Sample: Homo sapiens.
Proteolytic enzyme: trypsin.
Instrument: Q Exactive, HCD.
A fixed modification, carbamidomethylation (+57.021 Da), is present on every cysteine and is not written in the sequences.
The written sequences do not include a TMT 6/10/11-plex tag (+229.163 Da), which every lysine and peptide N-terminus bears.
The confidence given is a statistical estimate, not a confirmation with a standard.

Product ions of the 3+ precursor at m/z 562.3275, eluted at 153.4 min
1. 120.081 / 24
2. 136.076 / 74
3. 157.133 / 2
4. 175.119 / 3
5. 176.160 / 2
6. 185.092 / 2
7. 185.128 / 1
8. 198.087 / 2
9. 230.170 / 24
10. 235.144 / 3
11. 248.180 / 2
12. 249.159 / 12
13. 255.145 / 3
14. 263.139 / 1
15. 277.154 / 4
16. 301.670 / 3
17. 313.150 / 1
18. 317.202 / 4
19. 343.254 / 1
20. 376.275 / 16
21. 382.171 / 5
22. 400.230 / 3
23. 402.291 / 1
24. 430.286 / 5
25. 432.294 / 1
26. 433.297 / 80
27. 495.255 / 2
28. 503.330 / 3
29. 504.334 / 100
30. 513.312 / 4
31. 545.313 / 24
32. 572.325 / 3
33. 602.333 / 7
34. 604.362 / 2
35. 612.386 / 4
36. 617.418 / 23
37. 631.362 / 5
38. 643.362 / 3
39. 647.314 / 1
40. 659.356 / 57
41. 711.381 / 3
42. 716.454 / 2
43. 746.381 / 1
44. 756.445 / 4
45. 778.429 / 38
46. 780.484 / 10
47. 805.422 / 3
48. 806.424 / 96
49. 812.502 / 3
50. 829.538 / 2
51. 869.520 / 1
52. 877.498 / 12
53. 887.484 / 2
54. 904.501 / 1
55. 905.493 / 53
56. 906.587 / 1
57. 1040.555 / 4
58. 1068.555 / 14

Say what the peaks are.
{"y1 +K": 376.275, "y2 +G": 433.297, "y3 +A": 504.334, "y4 +I": 617.418, "y5 +Y": 780.484, "b1 +S": 317.202, "b2 +L": 430.286, "b3 +D": 545.313, "b4 +G": 602.333, "b5 +G": 659.356, "b6 +F": 806.424, "b7 +V": 905.493, "b8 +Y": 1068.555, "b7-H2O": 887.484, "a2": 402.291, "a5": 631.362, "a6": 778.429, "a7": 877.498, "a8": 1040.555, "int IA-CO": 157.133, "int IA": 185.128, "int VY-CO": 235.144, "int YI-CO": 249.159, "int VY": 263.139, "int YI": 277.154, "imm. F": 120.081, "imm. Y": 136.076, "whole tag": 230.170}

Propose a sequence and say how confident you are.
SLDGGFVYIAGK
Certainty: almost certain, 99%

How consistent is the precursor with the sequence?
The theoretical m/z is 562.3273, which gives an error of +0.3 ppm.

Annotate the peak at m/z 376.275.
The signal at m/z 376.275 is annotated y1: the last residue (K), charge 1+.